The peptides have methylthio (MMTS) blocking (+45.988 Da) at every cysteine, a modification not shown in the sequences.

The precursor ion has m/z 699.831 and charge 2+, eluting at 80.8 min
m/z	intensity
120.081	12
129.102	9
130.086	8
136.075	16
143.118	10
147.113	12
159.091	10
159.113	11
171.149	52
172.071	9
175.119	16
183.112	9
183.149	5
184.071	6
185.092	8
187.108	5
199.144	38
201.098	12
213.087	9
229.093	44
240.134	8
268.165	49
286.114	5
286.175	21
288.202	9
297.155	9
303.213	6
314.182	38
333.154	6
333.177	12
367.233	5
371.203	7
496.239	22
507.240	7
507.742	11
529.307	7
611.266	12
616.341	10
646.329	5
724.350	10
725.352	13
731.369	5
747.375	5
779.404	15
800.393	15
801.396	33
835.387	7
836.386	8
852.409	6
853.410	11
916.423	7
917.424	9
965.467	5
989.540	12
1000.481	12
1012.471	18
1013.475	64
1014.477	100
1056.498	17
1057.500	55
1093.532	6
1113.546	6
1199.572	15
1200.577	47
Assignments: y1 +K 147.113, y3 +GE 333.177, y4 +Y 496.239, y5 +D 611.266, y6 +L 724.350, y7 +Q 852.409, y9 +GF 1056.498, b3 +GGG 172.071, b4 +G 229.093, y1-H2O 129.102, y1-NH3 130.086, y7-NH3 835.387, a4 201.098, immonium F 120.081, immonium Y 136.075, y6 iso1 725.352, y7-NH3 iso1 836.386, y7 iso1 853.410, y9 iso1 1057.500
Top hit: GGGGIGFQLDYGEK isolated at M+1, 70%
Precursor neutral mass: 1397.647 Da (M+1 peak)

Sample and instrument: In terms of species, the sample is from Marchantia polymorpha. The enzyme used for digestion was trypsin. For these measurements the instrument was Orbitrap Exploris 480 and fragmentation was done by HCD.